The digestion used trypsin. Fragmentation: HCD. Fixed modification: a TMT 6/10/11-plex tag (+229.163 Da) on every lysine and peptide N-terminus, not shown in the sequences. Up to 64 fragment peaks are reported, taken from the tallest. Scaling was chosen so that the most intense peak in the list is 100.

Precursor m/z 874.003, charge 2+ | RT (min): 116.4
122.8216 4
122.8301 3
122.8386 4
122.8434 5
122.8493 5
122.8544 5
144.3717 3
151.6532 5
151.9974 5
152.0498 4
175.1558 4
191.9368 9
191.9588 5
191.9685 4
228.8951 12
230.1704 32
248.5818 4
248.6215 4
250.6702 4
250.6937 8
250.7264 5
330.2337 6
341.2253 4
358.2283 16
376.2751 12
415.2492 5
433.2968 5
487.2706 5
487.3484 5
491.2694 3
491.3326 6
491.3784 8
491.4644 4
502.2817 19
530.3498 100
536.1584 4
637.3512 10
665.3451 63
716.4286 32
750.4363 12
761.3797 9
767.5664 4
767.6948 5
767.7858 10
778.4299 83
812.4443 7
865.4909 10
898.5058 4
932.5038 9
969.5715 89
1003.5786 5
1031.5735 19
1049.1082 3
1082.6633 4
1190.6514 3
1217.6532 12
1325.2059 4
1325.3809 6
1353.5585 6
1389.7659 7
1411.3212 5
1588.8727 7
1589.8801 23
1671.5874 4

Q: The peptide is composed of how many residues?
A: Residues: 12.

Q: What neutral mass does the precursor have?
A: (m/z − 1.00728) × 2 = 1745.991 Da.

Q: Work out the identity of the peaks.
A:
376.2751	y1+ +K
433.2968	y2+ +G
530.3498	y3+ +P
716.4286	y4+ +W
969.5715	y7+ +PGV
1082.6633	y8+ +I
1389.7659	y11+ +GSY
358.2283	b1+ +Q
415.2492	b2+ +G
502.2817	b3+ +S
665.3451	b4+ +Y
778.4299	b5+ +I
932.5038	b7+ +PG
1031.5735	b8+ +V
1217.6532	b9+ +W
330.2337	a1+
637.3512	a4+
750.4363	a5+
1003.5786	a8+
865.4909	parent-NH3++
230.1704	cleaved tag

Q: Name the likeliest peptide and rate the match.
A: QGSYIPGVWPGK
Match confidence: almost certain

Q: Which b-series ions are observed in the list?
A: b1, b2, b3, b4, b5, b7, b8 and b9.